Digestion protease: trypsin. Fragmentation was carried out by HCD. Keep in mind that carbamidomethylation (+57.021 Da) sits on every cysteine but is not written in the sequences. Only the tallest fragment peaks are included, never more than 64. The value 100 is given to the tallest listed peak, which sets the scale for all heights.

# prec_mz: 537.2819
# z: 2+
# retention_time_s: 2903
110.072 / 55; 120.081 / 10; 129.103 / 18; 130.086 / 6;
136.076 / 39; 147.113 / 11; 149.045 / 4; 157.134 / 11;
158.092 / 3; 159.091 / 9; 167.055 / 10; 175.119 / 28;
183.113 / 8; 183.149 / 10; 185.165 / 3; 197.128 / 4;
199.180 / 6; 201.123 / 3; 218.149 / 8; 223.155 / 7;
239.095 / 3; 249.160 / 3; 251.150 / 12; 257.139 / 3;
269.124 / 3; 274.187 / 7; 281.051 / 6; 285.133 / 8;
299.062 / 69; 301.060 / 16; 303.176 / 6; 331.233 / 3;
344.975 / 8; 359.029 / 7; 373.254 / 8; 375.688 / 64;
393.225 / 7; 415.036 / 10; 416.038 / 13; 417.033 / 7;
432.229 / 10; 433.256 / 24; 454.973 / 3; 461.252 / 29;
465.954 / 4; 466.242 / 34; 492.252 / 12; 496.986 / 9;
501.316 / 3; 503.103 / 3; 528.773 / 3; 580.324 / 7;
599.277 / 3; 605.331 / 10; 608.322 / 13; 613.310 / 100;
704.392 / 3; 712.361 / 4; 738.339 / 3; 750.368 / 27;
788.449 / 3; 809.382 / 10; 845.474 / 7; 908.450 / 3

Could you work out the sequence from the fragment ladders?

The neutral mass is 1072.549 Da for the 2+ precursor at m/z 537.2819.

y series, read from the C-terminus, beginning at water plus a proton (19.018):
y1 175.119: +156.101 = R
y2 303.176: +128.057 = Q
y3 466.242: +163.066 = Y
y4 613.310: +147.068 = F
y5 750.368: +137.058 = H
Subtract the last y ion from the whole peptide (MH+): 323.19 = a gap, not read here

b ladder as read from the N-terminus, with a proton (1.007) as the base:
b? 461.252: +460.245 = a gap, not read here
b? 608.322: +147.070 = F
From the last b ion up to MH+ less water: 447.22 = a gap, not read here

Putting the steps together: <323.19>HFYQR. This is not a full sequence.

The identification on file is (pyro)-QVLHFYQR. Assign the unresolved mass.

323.19: (pyro)-QVL, 323.185 by calculation
Total: 1072.545 Da calculated, 1072.549 Da from the precursor.

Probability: 99%
Peak annotations:
- 110.072: immonium H
- 120.081: immonium F
- 136.076: immonium Y
- 158.092: y1-NH3+
- 175.119: y1+
- 183.113: a2+
- 223.155: LH-CO internal
- 251.150: LH internal
- 257.139: HF-CO internal
- 285.133: HF internal
- 303.176: y2+
- 375.688: y5++
- 432.229: y6++
- 433.256: a4+
- 461.252: b4+
- 466.242: y3+
- 528.773: p-NH3++
- 580.324: a5+
- 608.322: b5+
- 613.310: y4+
- 750.368: y5+